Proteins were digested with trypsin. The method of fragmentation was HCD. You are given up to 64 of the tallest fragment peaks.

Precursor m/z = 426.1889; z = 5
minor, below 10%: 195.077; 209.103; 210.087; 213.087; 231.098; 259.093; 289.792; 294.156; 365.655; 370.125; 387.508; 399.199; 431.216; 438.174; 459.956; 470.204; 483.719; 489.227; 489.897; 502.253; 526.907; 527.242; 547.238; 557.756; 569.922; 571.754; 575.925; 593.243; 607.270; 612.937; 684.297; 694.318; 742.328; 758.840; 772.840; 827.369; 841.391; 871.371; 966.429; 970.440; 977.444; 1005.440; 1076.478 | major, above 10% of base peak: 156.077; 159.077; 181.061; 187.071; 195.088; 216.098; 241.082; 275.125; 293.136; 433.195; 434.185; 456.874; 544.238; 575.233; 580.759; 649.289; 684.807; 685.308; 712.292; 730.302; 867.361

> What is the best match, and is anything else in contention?
DASQEEVAHGHVHGEGGHHH (almost certain, 99%)

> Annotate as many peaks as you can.
156.077 → y1
293.136 → y2
544.238 → y5
730.302 → y7
365.655 → y7^2
867.361 → y8
434.185 → y8^2
289.792 → y8^3
966.429 → y9
483.719 → y9^2
580.759 → y11^2
387.508 → y11^3
649.289 → y12^2
433.195 → y12^3
684.807 → y13^2
456.874 → y13^3
489.897 → y14^3
575.925 → y16^3
187.071 → b2
275.125 → y2-18
712.292 → y7-18
571.754 → y11-18^2
159.077 → a2
195.088 → int HG
209.103 → int AH
216.098 → int SQ
231.098 → int EE-28
241.082 → int EE-18
259.093 → int EE
294.156 → int GHV
431.216 → int HGHV
685.308 → y13^2 isotope

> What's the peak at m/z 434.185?
The ion y8^2 gives the peak at m/z 434.185; it corresponds to the last 8 residues (HGEGGHHH), charge 2+.

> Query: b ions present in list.
b2.

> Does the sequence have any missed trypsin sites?
It has none.